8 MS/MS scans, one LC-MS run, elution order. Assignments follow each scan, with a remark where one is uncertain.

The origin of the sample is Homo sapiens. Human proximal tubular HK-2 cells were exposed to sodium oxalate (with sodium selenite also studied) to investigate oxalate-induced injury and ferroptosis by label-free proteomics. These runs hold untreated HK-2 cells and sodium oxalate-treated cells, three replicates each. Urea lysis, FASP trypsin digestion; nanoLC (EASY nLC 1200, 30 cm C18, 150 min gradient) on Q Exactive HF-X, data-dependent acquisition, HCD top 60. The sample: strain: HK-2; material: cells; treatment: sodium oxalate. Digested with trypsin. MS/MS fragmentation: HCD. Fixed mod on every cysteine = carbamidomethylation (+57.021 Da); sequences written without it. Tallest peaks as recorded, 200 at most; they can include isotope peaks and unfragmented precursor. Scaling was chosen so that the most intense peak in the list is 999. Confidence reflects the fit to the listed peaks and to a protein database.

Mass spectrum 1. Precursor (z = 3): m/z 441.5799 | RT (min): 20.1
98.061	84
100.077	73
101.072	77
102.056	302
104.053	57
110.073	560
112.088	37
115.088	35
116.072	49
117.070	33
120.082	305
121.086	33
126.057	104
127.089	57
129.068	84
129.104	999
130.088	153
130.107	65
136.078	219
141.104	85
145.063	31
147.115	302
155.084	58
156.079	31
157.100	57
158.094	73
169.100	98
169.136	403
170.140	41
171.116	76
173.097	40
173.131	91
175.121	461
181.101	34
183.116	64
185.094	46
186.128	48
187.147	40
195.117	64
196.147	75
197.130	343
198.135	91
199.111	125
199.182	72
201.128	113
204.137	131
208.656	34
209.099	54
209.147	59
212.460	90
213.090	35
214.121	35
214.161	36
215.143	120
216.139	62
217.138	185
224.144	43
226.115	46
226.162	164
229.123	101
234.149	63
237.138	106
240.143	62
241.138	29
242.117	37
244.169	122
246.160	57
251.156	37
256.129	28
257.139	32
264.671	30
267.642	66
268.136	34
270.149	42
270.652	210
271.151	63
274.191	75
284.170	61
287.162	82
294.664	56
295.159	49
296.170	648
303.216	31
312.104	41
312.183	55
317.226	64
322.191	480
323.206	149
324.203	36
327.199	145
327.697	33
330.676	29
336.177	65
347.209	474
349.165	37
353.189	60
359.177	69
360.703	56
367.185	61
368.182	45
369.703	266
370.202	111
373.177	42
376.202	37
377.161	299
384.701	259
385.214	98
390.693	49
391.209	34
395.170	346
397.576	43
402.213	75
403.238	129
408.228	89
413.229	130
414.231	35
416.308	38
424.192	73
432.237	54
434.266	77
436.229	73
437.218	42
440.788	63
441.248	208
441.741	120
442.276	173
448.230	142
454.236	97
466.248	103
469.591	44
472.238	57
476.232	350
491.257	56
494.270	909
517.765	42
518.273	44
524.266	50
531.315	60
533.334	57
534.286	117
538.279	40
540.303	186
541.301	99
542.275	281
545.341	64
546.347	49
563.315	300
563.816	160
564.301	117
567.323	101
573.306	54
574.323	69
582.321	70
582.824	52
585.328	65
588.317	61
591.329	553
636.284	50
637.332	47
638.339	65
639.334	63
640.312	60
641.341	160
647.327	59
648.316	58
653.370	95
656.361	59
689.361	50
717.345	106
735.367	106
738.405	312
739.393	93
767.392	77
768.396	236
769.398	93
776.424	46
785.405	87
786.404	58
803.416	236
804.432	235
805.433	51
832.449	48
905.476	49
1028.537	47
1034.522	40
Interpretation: TPVSSIPVETHR
Confidence: probable, 90%
Peak identities:
- H immonium, 110.073
- y(1), 175.121
- y(6), 738.405
- E immonium, 102.056
- y(4), 542.275
- y(6)²⁺, 369.703
- y(5), 641.341
- y(3), 413.229
- b(2), 199.111
- y(6)²⁺ M+1, 370.202
- b(6)-H2O, 567.323
- b(4), 385.214
- b(5)-H2O, 454.236
- a(2), 171.116
- y(1)-NH3, 158.094
- b(6), 585.328
- y(6)-H2O²⁺, 360.703
- y(2), 312.183
- y(4)-H2O, 524.266
- y(2)-NH3, 295.159
- R-NH3 immonium, 112.088
- y(3) M+1, 414.231
- b(2)-H2O, 181.101

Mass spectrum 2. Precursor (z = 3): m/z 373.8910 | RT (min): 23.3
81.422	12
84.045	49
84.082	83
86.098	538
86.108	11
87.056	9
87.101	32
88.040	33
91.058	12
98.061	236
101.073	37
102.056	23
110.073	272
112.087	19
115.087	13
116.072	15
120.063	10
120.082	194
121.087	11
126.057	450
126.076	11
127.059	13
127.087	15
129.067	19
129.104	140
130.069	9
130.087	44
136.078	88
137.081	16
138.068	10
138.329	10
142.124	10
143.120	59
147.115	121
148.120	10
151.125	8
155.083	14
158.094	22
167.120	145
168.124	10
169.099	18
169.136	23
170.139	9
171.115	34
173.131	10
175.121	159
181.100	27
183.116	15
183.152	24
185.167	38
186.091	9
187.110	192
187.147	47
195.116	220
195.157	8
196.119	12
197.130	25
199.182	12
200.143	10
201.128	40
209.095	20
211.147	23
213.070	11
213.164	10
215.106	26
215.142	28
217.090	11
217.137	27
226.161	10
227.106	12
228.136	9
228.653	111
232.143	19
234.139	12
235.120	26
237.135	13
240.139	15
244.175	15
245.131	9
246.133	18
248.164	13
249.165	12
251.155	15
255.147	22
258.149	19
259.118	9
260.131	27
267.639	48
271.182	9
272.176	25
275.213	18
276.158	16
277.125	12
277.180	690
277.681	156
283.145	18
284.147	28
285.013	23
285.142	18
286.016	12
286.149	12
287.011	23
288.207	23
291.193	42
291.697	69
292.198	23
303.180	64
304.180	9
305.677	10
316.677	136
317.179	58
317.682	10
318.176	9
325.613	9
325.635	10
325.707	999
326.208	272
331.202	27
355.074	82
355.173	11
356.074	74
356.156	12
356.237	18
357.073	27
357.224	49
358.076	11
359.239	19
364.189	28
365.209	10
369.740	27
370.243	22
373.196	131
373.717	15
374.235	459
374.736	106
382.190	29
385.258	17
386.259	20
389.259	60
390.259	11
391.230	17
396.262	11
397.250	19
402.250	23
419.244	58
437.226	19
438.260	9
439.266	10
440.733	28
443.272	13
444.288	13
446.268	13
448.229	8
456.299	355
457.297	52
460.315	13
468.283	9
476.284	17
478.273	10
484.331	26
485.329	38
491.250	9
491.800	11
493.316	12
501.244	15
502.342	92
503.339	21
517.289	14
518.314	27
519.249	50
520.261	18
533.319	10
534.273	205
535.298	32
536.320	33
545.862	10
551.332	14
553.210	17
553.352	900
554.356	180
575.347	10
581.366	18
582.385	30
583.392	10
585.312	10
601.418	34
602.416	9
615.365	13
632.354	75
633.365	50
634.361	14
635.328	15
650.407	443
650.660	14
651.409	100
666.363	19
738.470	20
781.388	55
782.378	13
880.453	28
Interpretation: HPFHVITLR
Confidence: likely, 65%
Peak identities:
- L/I immonium, 86.098
- H immonium, 110.073
- F immonium, 120.082
- y(1), 175.121
- y(4), 502.342
- y(3), 389.259
- b(4), 519.249
- y(5), 601.418
- L/I immonium M+1, 87.101
- b(3), 382.190
- y(6)²⁺, 369.740
- b(4)²⁺, 260.131
- b(2), 235.120
- y(4)-H2O, 484.331
- y(2), 288.207
- y(1)-NH3, 158.094
- y(6)²⁺ M+1, 370.243
- y(6), 738.470
- R-NH3 immonium, 112.087
- b(4)-H2O, 501.244
- y(7)²⁺, 443.272
- F immonium M+1, 121.087
- y(8)²⁺, 491.800
- y(3) M+1, 390.259
- y(2)-NH3, 271.182
- y(5) M+1, 602.416

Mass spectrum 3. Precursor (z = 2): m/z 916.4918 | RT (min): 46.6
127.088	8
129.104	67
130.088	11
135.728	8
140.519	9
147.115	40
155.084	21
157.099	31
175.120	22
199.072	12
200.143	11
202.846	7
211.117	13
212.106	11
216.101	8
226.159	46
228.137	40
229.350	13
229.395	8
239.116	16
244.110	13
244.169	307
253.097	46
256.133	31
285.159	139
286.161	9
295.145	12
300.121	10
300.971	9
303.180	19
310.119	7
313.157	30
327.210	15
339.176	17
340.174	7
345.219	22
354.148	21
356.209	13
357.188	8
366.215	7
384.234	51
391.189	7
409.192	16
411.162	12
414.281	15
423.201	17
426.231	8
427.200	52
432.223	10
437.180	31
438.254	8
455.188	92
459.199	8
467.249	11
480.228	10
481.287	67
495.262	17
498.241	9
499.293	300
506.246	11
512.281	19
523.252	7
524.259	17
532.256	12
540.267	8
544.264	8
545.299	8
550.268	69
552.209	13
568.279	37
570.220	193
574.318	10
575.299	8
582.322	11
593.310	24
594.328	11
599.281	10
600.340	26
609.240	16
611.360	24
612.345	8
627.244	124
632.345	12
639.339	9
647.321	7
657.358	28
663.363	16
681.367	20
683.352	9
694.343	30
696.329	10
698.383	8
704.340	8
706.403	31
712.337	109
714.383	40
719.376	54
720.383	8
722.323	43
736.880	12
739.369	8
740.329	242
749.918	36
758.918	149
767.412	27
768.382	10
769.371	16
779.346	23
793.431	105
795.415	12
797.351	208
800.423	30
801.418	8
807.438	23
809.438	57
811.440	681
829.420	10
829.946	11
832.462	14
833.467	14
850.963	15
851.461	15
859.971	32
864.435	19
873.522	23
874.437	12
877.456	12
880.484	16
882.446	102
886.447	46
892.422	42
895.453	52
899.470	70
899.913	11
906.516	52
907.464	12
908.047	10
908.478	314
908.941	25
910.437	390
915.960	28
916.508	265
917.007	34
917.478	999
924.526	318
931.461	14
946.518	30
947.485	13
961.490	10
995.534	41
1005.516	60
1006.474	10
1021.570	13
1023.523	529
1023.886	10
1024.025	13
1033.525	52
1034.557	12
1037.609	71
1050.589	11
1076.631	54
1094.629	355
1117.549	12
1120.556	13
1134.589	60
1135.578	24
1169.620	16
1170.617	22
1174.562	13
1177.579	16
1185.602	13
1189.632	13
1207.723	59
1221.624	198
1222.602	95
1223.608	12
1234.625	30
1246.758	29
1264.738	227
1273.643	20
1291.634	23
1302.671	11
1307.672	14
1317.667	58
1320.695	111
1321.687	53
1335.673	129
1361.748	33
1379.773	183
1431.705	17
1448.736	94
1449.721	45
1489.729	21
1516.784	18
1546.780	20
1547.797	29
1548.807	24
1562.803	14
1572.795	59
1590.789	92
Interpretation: GVQVQVSTSNISSLEGAR
Confidence: probable, 90%
Peak identities:
- y(12), 1221.624
- b(3), 285.159
- y(13), 1320.695
- y(14), 1448.736
- a(2), 129.104
- y(11), 1134.589
- y(7), 719.376
- y(13) M+1, 1321.687
- y(10), 1033.525
- b(4), 384.234
- b(9), 886.447
- b(2), 157.099
- y(9), 946.518
- y(15), 1547.797
- b(6), 611.360
- y(15) M+1, 1548.807
- y(1), 175.120
- b(7)-NH3, 681.367
- y(3), 303.180
- b(5), 512.281
- y(14)-NH3, 1431.705
- b(5)-NH3, 495.262
- y(8), 832.462
- y(8) M+1, 833.467
- y(6), 632.345
- precursor-H2O²⁺, 907.464
- y(11)-NH3, 1117.549
- y(13)-H2O, 1302.671
- b(6)-NH3, 594.328
- y(4), 432.223
- y(16)-H2O²⁺, 829.420
- b(3) M+1, 286.161
- y(5), 545.299
- b(7), 698.383
- y(7) M+1, 720.383
- b(4)-H2O, 366.215

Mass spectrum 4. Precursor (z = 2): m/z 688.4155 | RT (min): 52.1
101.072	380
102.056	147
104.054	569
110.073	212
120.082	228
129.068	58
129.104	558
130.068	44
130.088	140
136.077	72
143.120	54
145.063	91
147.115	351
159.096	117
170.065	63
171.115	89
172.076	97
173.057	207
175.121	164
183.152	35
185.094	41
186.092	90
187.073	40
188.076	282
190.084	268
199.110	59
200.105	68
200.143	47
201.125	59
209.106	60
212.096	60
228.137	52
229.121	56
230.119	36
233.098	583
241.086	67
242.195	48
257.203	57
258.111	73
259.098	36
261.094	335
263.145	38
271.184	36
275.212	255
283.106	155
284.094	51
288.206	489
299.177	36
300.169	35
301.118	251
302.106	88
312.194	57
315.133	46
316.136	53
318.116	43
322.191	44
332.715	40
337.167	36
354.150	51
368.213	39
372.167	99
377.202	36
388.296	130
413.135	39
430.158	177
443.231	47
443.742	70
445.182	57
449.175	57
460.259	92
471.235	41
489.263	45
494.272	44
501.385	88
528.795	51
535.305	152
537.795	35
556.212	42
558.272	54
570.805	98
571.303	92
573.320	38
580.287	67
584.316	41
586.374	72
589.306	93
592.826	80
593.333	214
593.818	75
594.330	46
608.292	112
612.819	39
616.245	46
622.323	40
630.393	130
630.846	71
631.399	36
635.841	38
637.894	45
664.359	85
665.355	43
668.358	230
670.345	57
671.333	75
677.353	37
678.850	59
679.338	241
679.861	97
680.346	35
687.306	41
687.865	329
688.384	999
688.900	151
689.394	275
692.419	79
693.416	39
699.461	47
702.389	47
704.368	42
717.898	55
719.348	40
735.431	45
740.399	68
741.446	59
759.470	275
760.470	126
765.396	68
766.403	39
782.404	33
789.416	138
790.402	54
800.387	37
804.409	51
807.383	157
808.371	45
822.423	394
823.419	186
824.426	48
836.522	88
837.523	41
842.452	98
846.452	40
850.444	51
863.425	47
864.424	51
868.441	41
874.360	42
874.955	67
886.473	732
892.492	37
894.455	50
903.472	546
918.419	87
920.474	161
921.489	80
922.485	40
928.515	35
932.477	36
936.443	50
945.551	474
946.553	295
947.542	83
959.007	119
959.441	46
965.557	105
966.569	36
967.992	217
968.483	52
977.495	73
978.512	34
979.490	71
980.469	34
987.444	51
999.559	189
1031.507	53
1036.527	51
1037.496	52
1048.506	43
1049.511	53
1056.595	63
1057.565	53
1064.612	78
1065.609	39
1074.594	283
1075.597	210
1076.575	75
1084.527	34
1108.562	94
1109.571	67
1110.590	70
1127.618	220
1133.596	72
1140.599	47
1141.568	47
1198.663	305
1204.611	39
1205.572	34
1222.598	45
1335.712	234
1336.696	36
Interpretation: TPIVEHLGLQIR
Confidence: likely, 65%
Peak identities:
- y(2), 288.206
- Q immonium, 101.072
- H immonium, 110.073
- y(1), 175.121
- E immonium, 102.056
- y(8), 965.557
- a(2), 171.115
- y(7), 836.522
- y(8)-H2O, 947.542
- y(9), 1064.612
- y(5), 586.374
- b(2), 199.110
- b(3), 312.194
- y(6), 699.461
- y(11)²⁺, 637.894
- y(7) M+1, 837.523
- y(9) M+1, 1065.609
- y(8) M+1, 966.569
- y(2)-NH3, 271.184

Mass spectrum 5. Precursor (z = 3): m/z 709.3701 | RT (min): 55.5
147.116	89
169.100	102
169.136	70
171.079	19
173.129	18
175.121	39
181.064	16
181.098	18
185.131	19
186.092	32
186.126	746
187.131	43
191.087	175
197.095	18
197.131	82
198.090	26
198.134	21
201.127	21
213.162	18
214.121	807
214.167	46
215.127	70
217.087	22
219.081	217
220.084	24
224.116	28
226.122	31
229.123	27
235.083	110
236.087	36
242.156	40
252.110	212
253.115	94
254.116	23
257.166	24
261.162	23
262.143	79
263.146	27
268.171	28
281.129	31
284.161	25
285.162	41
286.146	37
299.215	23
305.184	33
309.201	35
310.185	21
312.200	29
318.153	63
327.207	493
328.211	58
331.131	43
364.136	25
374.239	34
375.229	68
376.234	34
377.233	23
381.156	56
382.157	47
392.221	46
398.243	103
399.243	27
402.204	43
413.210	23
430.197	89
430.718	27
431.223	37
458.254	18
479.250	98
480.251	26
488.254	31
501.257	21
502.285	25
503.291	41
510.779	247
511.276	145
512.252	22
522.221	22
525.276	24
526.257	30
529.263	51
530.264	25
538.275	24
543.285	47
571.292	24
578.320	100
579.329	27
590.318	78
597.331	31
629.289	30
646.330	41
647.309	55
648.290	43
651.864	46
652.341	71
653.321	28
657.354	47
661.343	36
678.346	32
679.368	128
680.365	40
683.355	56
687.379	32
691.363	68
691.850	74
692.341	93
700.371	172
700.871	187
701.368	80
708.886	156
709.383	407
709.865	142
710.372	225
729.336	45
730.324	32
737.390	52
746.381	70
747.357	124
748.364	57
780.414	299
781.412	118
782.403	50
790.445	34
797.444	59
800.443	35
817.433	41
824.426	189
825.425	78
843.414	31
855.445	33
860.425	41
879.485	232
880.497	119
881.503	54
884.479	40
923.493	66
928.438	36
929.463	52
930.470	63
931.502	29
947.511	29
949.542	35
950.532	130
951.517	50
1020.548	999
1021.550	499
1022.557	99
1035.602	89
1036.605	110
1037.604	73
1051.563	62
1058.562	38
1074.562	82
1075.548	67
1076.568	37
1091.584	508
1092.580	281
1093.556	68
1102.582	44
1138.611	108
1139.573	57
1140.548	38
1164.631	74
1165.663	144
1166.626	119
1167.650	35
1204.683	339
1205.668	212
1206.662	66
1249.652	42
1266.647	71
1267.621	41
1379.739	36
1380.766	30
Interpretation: SMVSENVIQSTAVTTVSSGTK
Confidence: confident, 99%
Peak identities:
- y(8), 780.414
- y(9), 879.485
- b(2), 219.081
- a(2), 191.087
- y(10), 950.532
- y(7), 679.368
- y(8) M+1, 781.412
- y(12), 1138.611
- y(6), 578.320
- y(5), 479.250
- y(1), 147.116
- y(13), 1266.647
- b(3), 318.153
- y(11), 1051.563
- y(4), 392.221
- b(7)-H2O, 729.336
- y(13)-NH3, 1249.652
- b(8), 860.425
- y(7) M+1, 680.365
- y(14), 1379.739
- y(3), 305.184
- b(7)-NH3, 730.324
- b(8)-NH3, 843.414
- y(5) M+1, 480.251
- b(2) M+1, 220.084

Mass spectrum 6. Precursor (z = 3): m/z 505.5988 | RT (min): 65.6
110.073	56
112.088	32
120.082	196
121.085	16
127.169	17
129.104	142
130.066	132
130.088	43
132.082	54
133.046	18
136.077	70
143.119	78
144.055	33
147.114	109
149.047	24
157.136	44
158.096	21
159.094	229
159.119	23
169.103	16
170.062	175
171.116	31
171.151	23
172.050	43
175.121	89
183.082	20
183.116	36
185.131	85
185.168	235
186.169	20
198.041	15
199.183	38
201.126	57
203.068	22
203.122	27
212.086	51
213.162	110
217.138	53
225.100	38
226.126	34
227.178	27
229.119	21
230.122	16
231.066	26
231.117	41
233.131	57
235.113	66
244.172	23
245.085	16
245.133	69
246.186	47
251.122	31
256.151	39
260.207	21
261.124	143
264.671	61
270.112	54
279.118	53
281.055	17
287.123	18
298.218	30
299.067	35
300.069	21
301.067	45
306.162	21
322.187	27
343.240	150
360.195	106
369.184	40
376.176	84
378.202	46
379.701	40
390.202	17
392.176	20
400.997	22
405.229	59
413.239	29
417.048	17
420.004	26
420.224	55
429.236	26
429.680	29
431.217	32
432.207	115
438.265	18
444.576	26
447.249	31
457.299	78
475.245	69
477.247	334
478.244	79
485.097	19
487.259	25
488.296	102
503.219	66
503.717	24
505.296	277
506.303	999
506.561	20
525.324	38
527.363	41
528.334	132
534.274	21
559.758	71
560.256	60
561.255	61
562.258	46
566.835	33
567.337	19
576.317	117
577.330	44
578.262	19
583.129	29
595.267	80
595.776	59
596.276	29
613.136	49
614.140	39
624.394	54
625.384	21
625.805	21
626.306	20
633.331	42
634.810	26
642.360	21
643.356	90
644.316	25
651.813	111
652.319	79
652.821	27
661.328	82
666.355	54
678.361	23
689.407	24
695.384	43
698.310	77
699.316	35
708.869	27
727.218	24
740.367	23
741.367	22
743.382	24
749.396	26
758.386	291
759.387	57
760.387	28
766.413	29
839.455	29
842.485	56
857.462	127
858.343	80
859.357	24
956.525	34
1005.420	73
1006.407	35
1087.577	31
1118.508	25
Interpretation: VLLALFCHEPCR
Confidence: confident, 99%
Peak identities:
- a(2), 185.168
- F immonium, 120.082
- y(3), 432.207
- y(10)²⁺, 651.813
- b(2), 213.162
- y(1), 175.121
- y(9)²⁺, 595.267
- y(6), 858.343
- y(10)²⁺ M+1, 652.319
- y(5), 698.310
- y(7), 1005.420
- y(8)²⁺, 559.758
- y(4), 561.255
- y(8)²⁺ M+1, 560.256
- H immonium, 110.073
- y(4) M+1, 562.258
- y(5) M+1, 699.316
- R-NH3 immonium, 112.088
- y(6)²⁺, 429.680
- y(10)²⁺ M+2, 652.821
- y(8), 1118.508
- y(1)-NH3, 158.096
- a(2) M+1, 186.169
- C(cam) immonium, 133.046
- F immonium M+1, 121.085

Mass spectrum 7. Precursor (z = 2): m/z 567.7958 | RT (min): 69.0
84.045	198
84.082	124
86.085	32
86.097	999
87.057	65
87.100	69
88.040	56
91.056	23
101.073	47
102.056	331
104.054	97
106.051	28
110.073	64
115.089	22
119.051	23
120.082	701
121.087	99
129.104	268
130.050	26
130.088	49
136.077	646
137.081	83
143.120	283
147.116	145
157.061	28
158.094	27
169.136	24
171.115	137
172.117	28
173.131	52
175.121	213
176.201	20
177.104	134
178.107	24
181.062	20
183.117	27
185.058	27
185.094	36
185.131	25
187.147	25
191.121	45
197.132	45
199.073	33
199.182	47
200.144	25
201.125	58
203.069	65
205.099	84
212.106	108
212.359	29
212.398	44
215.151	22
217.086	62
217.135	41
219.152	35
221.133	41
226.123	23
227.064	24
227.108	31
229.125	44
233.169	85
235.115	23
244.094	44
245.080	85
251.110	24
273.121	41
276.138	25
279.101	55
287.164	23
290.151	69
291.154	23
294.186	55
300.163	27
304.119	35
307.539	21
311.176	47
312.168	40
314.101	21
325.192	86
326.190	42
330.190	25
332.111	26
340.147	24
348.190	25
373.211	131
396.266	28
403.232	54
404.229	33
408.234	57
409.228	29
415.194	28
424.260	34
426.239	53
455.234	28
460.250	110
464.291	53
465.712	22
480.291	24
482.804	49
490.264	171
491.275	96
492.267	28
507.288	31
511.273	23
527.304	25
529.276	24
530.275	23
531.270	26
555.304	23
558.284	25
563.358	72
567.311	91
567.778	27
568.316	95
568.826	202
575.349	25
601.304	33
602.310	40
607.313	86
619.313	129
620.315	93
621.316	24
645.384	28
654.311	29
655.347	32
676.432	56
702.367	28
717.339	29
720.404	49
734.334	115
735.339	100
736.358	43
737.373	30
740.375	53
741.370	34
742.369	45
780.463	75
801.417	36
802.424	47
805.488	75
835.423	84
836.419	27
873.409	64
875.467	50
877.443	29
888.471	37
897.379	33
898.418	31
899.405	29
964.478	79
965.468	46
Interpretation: GLEDLFSPEK
Confidence: probable, 90%
Peak identities:
- L/I immonium, 86.097
- F immonium, 120.082
- E immonium, 102.056
- a(2), 143.120
- y(1)-H2O, 129.104
- E-H2O immonium, 84.045
- y(1), 147.116
- b(2), 171.115
- y(3), 373.211
- K-NH3 immonium, 84.082
- y(4), 460.250
- F immonium M+1, 121.087
- y(5), 607.313
- y(7), 835.423
- y(8), 964.478
- L/I immonium M+1, 87.100
- D immonium, 88.040
- y(1)-NH3, 130.088
- y(6), 720.404
- b(4), 415.194
- b(2) M+1, 172.117
- b(3), 300.163

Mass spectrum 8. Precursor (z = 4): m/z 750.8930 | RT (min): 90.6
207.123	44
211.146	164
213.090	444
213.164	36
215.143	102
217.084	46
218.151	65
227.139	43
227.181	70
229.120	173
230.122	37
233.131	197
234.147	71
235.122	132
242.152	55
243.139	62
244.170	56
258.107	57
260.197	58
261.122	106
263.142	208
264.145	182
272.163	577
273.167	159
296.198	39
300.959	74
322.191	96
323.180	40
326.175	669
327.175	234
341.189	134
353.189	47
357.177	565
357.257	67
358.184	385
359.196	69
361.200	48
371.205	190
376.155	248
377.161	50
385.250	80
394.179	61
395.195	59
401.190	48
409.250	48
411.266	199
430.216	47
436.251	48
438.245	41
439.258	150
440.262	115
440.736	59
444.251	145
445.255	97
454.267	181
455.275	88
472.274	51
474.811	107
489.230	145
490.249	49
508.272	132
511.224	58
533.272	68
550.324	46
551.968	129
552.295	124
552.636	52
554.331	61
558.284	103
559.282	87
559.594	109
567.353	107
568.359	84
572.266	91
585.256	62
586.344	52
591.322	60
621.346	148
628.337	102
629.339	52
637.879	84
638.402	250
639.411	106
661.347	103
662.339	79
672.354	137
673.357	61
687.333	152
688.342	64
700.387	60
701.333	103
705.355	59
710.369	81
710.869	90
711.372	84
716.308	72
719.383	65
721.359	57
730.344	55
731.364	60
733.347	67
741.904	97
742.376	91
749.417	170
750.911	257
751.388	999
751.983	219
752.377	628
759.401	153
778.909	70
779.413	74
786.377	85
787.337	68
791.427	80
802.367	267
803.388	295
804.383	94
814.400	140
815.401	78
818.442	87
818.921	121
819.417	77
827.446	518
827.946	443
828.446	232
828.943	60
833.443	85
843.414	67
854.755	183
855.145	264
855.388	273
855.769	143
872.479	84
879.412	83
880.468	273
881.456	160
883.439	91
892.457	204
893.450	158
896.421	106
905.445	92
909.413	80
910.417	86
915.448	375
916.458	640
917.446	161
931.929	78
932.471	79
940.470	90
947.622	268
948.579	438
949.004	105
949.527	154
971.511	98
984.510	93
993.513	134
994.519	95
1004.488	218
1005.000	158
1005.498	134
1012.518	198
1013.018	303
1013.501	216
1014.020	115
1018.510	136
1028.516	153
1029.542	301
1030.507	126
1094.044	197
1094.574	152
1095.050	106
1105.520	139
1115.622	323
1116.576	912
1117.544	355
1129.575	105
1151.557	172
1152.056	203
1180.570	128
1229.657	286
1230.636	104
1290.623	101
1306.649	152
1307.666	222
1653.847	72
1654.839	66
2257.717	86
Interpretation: LPDLPYDYGALEPHINAQIMQLHHSK
Confidence: confident, 99%
Peak identities:
- b(3), 326.175
- y(14)²⁺, 827.446
- y(14)²⁺ M+1, 827.946
- b(20)-H2O²⁺, 1117.544
- y(18)²⁺ M+1, 1013.018
- b(3) M+1, 327.175
- y(14)²⁺ M+2, 828.446
- b(18)²⁺, 1004.488
- y(23)³⁺, 892.457
- y(20)²⁺ M+1, 1152.056
- y(18)²⁺, 1012.518
- y(19)²⁺, 1094.044
- y(3), 371.205
- y(22)³⁺, 854.755
- y(20)²⁺, 1151.557
- b(2), 211.146
- y(11), 1306.649
- b(4), 439.258
- y(5), 621.346
- b(7), 814.400
- b(10), 1105.520
- y(8), 993.513
- y(4), 508.272
- y(14)³⁺, 551.968
- y(9)-H2O²⁺, 552.295
- y(14)-NH3²⁺, 818.921
- b(16)-NH3²⁺, 896.421
- internal PHINAQ, 661.347
- y(8) M+1, 994.519
- y(15)-NH3²⁺, 883.439
- b(17)²⁺, 940.470
- y(12)²⁺ M+1, 710.869
- y(14)-H2O²⁺, 818.442
- y(12)²⁺ M+2, 711.372
- y(12)²⁺, 710.369
- b(7) M+1, 815.401
- y(14)-NH3²⁺ M+1, 819.417
- y(13)²⁺ M+1, 779.413
- y(14), 1653.847
- y(2), 234.147
- y(13)²⁺, 778.909
- y(14) M+1, 1654.839
- y(14)²⁺ M+3, 828.943
- internal GAL, 242.152
- y(4)-H2O, 490.249
- y(3)-H2O, 353.189